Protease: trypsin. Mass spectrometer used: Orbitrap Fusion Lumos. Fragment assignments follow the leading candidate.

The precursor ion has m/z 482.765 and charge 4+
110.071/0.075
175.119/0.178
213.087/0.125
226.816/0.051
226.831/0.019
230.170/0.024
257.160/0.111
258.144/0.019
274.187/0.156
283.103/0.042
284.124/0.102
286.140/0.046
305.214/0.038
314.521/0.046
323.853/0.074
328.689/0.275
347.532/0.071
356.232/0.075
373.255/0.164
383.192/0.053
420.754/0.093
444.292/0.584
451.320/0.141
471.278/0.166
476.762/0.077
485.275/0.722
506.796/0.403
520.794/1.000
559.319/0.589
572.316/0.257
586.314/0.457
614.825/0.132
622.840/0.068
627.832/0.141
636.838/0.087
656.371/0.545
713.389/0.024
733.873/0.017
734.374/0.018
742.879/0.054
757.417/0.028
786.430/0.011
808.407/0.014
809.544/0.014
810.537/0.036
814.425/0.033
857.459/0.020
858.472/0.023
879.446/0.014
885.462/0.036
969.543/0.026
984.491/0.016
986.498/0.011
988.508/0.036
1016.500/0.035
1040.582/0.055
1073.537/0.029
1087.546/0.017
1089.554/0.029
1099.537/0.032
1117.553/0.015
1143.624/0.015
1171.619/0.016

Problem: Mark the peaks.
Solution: 175.119 [y1], 274.187 [y2], 373.255 [y3], 444.292 [y4], 559.319 [y5], 656.371 [y6], 328.689 [y6^2], 757.417 [y7], 356.232 [b3^2], 420.754 [b4^2], 969.543 [b5], 485.275 [b5^2], 323.853 [b5^3], 1040.582 [b6], 520.794 [b6^2], 347.532 [b6^3], 1171.619 [b7], 586.314 [b7^2], 636.838 [b8^2], 742.879 [b10^2], 257.160 [y2-NH3], 476.762 [b5-NH3^2], 627.832 [b8-H2O^2], 733.873 [b10-H2O^2], 1143.624 [a7], 213.087 [PD internal], 284.124 [PDA internal], 286.140 [DAV internal], 383.192 [PDAV internal], 110.071 [imm. H], 305.214 [cleaved tag], 734.374 [b10-H2O^2 iso1]

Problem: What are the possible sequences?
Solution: (tmtpro)-LRHEEAMTPDAVVR (99%)

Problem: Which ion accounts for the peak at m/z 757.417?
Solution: m/z 757.417 is labelled y7, which refers to the last 7 residues (TPDAVVR), charge 1+.

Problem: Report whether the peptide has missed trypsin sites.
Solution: 1 found, after R2.

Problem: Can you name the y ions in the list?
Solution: y1, y2, y3, y4, y5, y6 and y7.

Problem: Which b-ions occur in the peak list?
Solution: b3, b4, b5, b6, b7, b8 and b10.